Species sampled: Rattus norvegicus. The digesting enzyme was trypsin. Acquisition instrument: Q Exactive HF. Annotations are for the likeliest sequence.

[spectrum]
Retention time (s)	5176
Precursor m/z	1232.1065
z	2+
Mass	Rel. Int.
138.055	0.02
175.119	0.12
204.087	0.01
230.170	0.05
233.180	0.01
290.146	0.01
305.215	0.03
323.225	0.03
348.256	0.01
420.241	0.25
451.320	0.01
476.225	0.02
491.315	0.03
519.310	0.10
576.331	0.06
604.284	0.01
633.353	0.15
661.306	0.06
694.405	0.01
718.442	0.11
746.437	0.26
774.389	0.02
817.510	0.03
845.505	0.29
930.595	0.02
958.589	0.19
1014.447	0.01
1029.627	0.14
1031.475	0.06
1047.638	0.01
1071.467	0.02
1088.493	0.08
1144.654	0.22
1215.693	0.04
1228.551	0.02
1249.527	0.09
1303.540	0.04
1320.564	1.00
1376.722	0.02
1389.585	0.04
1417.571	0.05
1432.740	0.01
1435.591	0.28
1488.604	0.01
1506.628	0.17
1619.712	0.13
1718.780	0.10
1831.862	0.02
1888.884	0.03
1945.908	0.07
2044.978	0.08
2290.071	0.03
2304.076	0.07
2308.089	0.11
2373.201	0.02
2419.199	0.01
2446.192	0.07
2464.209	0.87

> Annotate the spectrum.
y1 +R = 175.119, y2 +D = 290.146, y3 +W = 476.225, y4 +Q = 604.284, y5 +G = 661.306, y6 +I = 774.389, y8 +PC(+57.02) = 1031.475, y9 +G = 1088.493, b1 +(+304.21)-D = 420.241, b2 +V = 519.310, b3 +G = 576.331, b4 +G = 633.353, b5 +I = 746.437, b6 +V = 845.505, b7 +L = 958.589, b8 +A = 1029.627, b9 +N(+0.98) = 1144.654, b10 +A = 1215.693, b12 +C(+57.02)G = 1432.740, y8-NH3 = 1014.447, y9-NH3 = 1071.467, y12-NH3 = 1417.571, y13-NH3 = 1488.604, a2 = 491.315, a5 = 718.442, a6 = 817.510, a7 = 930.595, whole tag = 305.215

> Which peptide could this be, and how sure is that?
(+304.21)-DVGGIVLAN(+0.98)AC(+57.02)GPC(+57.02)IGQWDR (high)